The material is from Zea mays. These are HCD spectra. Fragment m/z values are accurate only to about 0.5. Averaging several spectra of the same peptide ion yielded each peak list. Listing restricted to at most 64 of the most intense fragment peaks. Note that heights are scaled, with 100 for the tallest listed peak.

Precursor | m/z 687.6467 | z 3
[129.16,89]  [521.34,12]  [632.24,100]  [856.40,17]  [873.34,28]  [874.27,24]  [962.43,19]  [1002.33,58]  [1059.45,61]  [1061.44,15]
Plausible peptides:
  KDDGEDAAAEPTTKPSEDGK, 60%
Marked peaks: y6 at 632.24, y9 at 962.43, y10 at 1059.45, b9 at 873.34, b10 at 1002.33, y1-H2O at 129.16, y10-H2O 2+ at 521.34, b9-NH3 at 856.40